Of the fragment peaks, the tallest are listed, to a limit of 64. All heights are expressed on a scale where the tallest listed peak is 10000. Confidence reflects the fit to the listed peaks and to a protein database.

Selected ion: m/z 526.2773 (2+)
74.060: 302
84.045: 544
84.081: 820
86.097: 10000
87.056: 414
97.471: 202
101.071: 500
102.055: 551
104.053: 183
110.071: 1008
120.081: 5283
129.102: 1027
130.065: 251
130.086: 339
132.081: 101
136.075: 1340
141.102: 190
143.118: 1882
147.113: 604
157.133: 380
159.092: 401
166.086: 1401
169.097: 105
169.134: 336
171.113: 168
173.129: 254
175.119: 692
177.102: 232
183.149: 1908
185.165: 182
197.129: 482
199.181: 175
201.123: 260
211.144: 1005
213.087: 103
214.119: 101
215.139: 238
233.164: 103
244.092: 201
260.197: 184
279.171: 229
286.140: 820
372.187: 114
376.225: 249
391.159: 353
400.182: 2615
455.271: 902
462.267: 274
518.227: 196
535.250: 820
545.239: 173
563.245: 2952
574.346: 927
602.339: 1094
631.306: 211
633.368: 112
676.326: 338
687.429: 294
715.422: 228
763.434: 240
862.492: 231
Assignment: [Carbamidomethyl]-IDNYIPIF
Certainty: fairly confident, 90%
Other candidates: none
PTMs: carbamidomethylation on the N-terminus
Calculated monoisotopic mass: 1050.5386 Da
Error: +1.4 ppm
Bond coverage: 7 of 7
Species: Mus musculus
Residues whose order the peaks leave open: none
Fragment matches:
  86.10 imm(L/I)
  120.08 imm(F)
  563.25 b_4
  400.18 b_3
  183.15 int(IP-CO)
  143.12 a_1
  166.09 y_1
  136.08 imm(Y)
  211.14 int(IP)
  286.14 b_2
  535.25 a_4
  87.06 imm(N)
  676.33 b_5
  376.23 y_3
  279.17 y_2
  545.24 b_4-H2O
  171.11 b_1
  372.19 a_3

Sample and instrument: The sample was obtained from Mus musculus. Sample details: genotype: wild type. The proteins had been digested by trypsin. These are HCD spectra acquired on Q Exactive Plus.